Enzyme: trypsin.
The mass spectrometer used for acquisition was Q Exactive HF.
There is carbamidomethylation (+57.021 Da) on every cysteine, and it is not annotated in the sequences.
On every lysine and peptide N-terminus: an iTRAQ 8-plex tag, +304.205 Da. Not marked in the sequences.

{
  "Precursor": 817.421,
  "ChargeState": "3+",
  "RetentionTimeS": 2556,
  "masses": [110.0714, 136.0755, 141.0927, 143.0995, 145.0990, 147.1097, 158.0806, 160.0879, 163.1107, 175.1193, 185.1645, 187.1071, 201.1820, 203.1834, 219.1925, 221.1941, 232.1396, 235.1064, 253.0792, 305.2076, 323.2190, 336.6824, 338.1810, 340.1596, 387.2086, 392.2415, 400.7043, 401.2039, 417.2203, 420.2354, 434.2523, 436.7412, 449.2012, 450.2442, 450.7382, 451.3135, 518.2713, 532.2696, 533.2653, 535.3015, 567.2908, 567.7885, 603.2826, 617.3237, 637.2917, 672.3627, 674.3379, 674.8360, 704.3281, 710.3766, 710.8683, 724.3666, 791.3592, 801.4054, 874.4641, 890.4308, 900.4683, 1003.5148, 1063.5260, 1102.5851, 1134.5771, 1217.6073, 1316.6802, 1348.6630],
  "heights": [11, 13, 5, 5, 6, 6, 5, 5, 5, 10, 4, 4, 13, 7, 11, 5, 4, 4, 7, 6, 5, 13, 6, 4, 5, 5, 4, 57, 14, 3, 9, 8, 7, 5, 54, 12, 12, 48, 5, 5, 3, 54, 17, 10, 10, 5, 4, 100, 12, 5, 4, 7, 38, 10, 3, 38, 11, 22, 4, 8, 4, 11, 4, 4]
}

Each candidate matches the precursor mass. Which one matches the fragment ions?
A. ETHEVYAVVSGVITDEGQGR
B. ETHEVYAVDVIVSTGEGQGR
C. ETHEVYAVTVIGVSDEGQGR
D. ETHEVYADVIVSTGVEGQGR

It is B, ETHEVYAVDVIVSTGEGQGR. Matching the b and y ions to the spectrum gives 19 for A, 27 for B, 18 for C and 20 for D.

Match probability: 99%
Assigned peaks:
  674.8360 b_9++
  401.2039 b_4++
  450.7382 b_5++
  567.7885 b_7++
  532.2696 b_6++
  791.3592 y_8
  890.4308 y_9
  1003.5148 y_10
  603.2826 y_6
  417.2203 y_4
  136.0755 immonium Y
  336.6824 b_3++
  704.3281 y_7
  1217.6073 y_12
  110.0714 immonium H
  900.4683 b_5
  617.3237 b_8++
  801.4054 b_4
  175.1193 y_1
  434.2523 b_1
  1102.5851 y_11
  724.3666 b_10++
  449.2012 int. YAVD
  672.3627 b_3
  535.3015 b_2
  1316.6802 y_13
  1134.5771 b_7
  1063.5260 b_6
  1348.6630 b_9
  232.1396 y_2
  235.1064 int. YA
  187.1071 int. VS